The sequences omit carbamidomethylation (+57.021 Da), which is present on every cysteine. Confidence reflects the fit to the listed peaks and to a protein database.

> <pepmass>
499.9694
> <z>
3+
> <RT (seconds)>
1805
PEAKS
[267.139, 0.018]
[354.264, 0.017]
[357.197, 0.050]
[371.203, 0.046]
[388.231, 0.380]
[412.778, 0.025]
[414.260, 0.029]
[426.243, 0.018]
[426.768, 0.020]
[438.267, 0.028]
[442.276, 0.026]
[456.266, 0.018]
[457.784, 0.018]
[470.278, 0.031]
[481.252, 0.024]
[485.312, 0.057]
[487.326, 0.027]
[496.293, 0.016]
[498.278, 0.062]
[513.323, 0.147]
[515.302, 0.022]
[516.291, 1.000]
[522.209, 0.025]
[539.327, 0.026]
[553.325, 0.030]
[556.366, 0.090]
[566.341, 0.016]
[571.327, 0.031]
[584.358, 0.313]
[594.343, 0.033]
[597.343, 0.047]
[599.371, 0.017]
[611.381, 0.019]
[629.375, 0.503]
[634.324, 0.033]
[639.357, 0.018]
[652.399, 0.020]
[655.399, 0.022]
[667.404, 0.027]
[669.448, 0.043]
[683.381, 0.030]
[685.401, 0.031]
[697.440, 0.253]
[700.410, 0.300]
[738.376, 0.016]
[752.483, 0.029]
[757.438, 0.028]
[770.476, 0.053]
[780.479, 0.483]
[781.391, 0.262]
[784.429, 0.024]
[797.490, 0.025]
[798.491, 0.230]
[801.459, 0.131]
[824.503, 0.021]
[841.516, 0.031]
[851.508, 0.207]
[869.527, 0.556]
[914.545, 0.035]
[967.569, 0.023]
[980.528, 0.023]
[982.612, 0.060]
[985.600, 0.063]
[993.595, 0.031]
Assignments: y4 388.231; y5 +Q 516.291; y6 +I 629.375; y7 +A 700.410; y8 +T 801.459; y9 +L 914.545; y13++ 685.401; b4 513.323; b5 +A 584.358; b6 +L 697.440; b7 +T 798.491; b8 +A 869.527; b9 +I 982.612; y4-NH3 371.203; y7-NH3 683.381; y8-NH3 784.429; y10-H2O 967.569; b4-NH3 496.293; b5-H2O 566.341; b7-H2O 780.479; b8-H2O 851.508; a5 556.366; a6 669.448; internal WVAL 470.278
Likeliest peptide: KVWVALTAIQGVGR
Match probability: 0.99
Modifications: none
Elemental formula: C69H116N20O17
Share of listed intensity explained: 78%
Measured neutral mass: 1496.886 Da

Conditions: The sample under study is from Phytophthora nicotianae. The peptides result from digestion with trypsin. MS instrument: timsTOF Pro.